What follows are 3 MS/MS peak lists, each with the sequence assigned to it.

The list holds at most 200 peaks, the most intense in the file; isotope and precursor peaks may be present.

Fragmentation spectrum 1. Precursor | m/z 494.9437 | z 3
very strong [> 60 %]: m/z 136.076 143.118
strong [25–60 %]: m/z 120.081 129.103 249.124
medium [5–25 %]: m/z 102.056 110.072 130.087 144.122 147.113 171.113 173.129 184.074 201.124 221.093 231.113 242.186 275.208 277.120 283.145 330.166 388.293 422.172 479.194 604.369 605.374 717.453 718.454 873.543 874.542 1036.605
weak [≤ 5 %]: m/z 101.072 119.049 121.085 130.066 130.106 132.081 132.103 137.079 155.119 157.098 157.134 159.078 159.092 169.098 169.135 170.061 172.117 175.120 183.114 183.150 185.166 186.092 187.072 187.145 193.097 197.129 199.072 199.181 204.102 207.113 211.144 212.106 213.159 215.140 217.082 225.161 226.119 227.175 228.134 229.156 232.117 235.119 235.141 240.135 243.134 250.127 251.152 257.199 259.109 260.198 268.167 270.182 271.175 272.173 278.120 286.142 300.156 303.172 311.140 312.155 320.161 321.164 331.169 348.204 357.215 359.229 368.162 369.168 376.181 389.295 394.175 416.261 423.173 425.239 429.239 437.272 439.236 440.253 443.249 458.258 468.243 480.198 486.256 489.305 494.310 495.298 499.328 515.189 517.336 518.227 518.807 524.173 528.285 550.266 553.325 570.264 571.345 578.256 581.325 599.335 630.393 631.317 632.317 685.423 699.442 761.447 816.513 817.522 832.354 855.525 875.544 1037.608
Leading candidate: GLEFYGVLSELKK (confidence 0.99)
Monoisotopic mass: 1481.8130 Da
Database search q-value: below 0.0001
Taxon: Neurospora crassa
Peaks accounted for:
147.113,y1
275.208,y2
388.293,y3
517.336,y4
604.369,y5
717.453,y6
359.229,y6(2+)
816.513,y7
873.543,y8
437.272,y8(2+)
1036.605,y9
518.807,y9(2+)
171.113,b2
300.156,b3
129.103,y1-H2O
130.087,y1-NH3
257.199,y2-H2O
499.328,y4-H2O
699.442,y6-H2O
855.525,y8-H2O
143.118,a2
157.098,internal GV
173.129,internal LS-CO
183.114,internal LS-H2O
185.166,internal VL-CO
193.097,internal YG-CO
199.072,internal SE-H2O
201.124,internal LS
213.159,internal VL
215.140,internal LE-CO
217.082,internal SE
221.093,internal YG
242.186,internal LK
243.134,internal LE
249.124,internal EF-CO
259.109,internal EF-H2O
270.182,internal GVL
277.120,internal EF
283.145,internal FY-CO
311.140,internal FY
312.155,internal LSE-H2O
320.161,internal YGV
330.166,internal LSE
357.215,internal GVLS
368.162,internal FYG
443.249,internal LSEL
458.258,internal SELK
102.056,imm. E
120.081,imm. F
136.076,imm. Y
121.085,imm. F M+1
130.106,y1-H2O M+1
137.079,imm. Y M+1
144.122,a2 M+1
172.117,b2 M+1
250.127,internal EF-CO M+1
321.164,internal YGV M+1
331.169,internal LSE M+1
369.168,internal FYG M+1
389.295,y3 M+1
605.374,y5 M+1
718.454,y6 M+1
817.522,y7 M+1
874.542,y8 M+1
875.544,y8 M+2
1037.608,y9 M+1

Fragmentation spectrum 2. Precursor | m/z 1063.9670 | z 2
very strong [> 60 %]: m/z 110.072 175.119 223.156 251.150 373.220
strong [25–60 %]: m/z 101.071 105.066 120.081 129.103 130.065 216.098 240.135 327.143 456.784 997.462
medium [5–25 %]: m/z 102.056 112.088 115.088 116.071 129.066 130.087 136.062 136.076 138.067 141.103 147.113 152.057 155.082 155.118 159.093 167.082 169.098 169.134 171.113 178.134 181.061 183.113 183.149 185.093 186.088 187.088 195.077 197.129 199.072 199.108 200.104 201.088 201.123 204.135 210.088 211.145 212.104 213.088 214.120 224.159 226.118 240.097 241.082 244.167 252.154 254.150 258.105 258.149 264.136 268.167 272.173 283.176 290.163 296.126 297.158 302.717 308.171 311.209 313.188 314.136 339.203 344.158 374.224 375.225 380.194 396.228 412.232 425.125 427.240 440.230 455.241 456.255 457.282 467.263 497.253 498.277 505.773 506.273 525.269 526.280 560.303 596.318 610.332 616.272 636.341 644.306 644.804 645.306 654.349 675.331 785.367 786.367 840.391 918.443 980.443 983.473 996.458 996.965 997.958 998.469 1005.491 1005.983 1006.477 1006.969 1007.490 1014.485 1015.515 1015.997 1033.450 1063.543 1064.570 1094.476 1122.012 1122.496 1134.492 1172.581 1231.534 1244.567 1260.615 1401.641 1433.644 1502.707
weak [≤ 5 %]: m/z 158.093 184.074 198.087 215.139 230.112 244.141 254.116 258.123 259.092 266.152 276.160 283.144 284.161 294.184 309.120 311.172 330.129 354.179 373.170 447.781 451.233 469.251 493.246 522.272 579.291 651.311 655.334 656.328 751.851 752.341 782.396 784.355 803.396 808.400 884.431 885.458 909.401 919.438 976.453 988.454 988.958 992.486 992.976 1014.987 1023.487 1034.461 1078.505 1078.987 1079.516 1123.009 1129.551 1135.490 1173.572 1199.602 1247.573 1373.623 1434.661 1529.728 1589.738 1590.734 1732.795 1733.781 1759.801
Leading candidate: AWS[+79.9663]IGVGELTDDQDGQVEK (confidence 0.90)
Monoisotopic mass: 2125.9205 Da
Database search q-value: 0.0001
Taxon: Neurospora crassa
Peaks accounted for:
147.113,y1
276.160,y2
560.303,y5
675.331,y6
803.396,y7
1033.450,y9
1134.492,y10
1247.573,y11
1433.644,y13
1589.738,y15
258.123,b2
425.125,b3
1094.476,b10
129.103,y1-H2O
130.087,y1-NH3
258.149,y2-H2O
785.367,y7-H2O
786.367,y7-NH3
327.143,b3-H3PO4
440.230,b4-H3PO4
497.253,b5-H3PO4
596.318,b6-H3PO4
782.396,b8-H3PO4
101.071,imm. Q
102.056,imm. E
159.093,imm. W
1034.461,y9 M+1
1135.490,y10 M+1
1590.734,y15 M+1

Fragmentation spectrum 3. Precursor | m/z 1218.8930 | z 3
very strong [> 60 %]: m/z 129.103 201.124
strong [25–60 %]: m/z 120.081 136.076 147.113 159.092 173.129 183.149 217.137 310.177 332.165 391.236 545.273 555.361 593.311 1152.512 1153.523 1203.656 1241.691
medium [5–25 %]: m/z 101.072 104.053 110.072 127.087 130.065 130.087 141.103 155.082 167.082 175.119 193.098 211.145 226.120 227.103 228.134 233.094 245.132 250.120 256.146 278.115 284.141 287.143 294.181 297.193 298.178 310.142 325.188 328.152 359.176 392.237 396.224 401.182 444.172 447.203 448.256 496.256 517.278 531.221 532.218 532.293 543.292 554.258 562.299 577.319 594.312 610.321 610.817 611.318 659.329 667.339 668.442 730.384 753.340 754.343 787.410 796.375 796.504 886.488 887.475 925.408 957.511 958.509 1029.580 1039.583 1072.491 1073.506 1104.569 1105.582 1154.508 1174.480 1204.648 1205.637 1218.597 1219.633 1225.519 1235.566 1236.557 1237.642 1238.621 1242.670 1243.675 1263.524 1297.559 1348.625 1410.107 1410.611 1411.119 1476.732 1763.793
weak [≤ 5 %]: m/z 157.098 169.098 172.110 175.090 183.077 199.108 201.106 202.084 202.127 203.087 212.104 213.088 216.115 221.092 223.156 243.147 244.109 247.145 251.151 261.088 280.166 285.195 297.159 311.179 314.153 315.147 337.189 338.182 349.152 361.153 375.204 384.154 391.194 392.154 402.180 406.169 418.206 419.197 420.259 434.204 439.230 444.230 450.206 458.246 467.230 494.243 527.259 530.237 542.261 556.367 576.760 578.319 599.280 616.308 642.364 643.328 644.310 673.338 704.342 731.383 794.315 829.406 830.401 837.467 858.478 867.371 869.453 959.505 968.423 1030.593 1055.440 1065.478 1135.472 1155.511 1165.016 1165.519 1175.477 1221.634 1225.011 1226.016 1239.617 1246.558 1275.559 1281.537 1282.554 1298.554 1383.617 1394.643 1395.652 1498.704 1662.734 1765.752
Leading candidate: TVMINYNPETYSTDFDTADKLYFEELSYER (confidence 0.90)
Monoisotopic mass: 3653.6396 Da
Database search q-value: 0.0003
Taxon: Neurospora crassa
Peaks accounted for:
175.119,y1
467.230,y3
554.258,y4
667.339,y5
796.375,y6
925.408,y7
1072.491,y8
1235.566,y9
1348.625,y10
1476.732,y11
1165.016,y19(2+)
1246.558,y20(2+)
1410.107,y23(2+)
201.124,b2
332.165,b3
314.153,b3-H2O
542.261,b5-NH3
704.342,b6-H2O
173.129,a2
328.152,internal PET
359.176,internal MIN
391.194,internal INY
392.154,internal NYN
104.053,imm. M
120.081,imm. F
136.076,imm. Y
202.127,b2 M+1
1165.519,y19(2+) M+1
1410.611,y23(2+) M+1
1411.119,y23(2+) M+2

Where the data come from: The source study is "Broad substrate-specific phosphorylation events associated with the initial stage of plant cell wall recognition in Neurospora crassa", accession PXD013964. Sample origin: Neurospora crassa. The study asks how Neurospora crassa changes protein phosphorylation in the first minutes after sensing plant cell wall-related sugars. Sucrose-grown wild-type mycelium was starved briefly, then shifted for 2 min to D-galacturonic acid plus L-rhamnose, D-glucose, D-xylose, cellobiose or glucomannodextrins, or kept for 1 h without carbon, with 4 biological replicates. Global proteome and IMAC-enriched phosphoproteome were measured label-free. Mycelia lysed, reduced, alkylated, trypsin digested, C18 desalted; 200 µg peptides enriched for phosphopeptides by Fe3+-NTA IMAC; label-free LC-MS/MS on Q Exactive (HF) for global and phospho-proteome. The protease used was trypsin.